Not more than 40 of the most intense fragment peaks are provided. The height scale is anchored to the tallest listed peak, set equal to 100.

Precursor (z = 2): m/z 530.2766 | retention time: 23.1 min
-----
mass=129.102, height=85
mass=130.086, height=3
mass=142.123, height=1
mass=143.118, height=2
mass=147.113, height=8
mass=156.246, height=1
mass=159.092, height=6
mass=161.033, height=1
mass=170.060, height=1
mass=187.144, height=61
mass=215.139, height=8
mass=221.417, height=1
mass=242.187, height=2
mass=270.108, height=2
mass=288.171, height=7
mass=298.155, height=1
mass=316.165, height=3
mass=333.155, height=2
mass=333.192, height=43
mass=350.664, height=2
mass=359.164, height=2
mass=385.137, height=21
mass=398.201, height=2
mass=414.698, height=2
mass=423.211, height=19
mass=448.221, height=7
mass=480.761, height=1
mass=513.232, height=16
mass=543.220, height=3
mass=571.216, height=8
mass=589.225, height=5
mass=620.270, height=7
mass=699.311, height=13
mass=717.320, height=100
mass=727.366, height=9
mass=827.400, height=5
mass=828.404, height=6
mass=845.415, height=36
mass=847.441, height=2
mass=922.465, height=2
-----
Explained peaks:
y_1	147.113
y_2	333.192
y_3	448.221
y_5	620.270
y_6	717.320
y_6^2	359.164
y_7	845.415
y_7^2	423.211
b_2	215.139
b_7	727.366
y_1-H2O	129.102
y_1-NH3	130.086
y_2-NH3	316.165
y_6-H2O	699.311
y_7-H2O	827.400
y_7-NH3^2	414.698
b_6-NH3^2	298.155
a_2	187.144
IK internal	242.187
PGD internal	270.108
PGDD internal	385.137
KPGD internal	398.201
PGDDW internal	571.216
immonium W	159.092
y_7-H2O+i	828.404
First choice: TIKPGDDWK - confident
Monoisotopic mass: 1058.5397 Da
Mass error: -1.0 ppm
Share of listed intensity explained: 90%
Residues whose order the peaks leave open: T1-I2, G5-D6

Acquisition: Organism of origin: Homo sapiens. Method used for fragmentation: HCD.